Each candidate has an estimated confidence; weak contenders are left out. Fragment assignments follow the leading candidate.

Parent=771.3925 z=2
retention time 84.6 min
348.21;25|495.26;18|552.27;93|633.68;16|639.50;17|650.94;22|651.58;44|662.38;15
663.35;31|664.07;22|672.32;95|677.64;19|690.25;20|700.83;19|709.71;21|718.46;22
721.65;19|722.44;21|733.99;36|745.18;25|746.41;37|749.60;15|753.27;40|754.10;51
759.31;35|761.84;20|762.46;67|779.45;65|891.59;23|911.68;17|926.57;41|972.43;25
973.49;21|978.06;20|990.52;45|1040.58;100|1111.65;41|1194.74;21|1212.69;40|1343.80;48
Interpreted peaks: y3 +SNK at 348.21, y4 +F at 495.26, y5 +G at 552.27, y6 +V at 651.58, y7 +A at 722.44, y8 +G at 779.45, y9 +F at 926.57, y10 +N at 1040.58, y11 +A at 1111.65, y12 +T at 1212.69, y13 +M at 1343.80, y13²⁺ at 672.32, b9 at 891.59, b10 +V at 990.52, b12 +GF at 1194.74, b10-H2O at 972.43, precursor-H2O²⁺ at 762.46
ID: VVMTANFGAVGFSNK (99%)
Modifications: none
Precursor error: -0.2 ppm
Matched intensity: 59%
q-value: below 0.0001
Source protein: Oxidoreductase family protein (NWMN_0321, A0A0H3K658)
Protein positions: 120-134
Measured neutral mass: 1540.770 Da
Residues whose order the peaks leave open: S13-K15

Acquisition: Taxon: Staphylococcus aureus subsp. aureus str. Newman. Sample conditions: strain: Newman; material: cells; medium: chemically defined medium without methionine; treatment: methionine addition after methionine deprivation; dose: 10 mM methionine; time: 240 min after methionine addition; method: Orbitrap Elite, label-free. Digested with trypsin. Fragmentation by CID. Expect fragment mass errors of up to 0.5 m/z.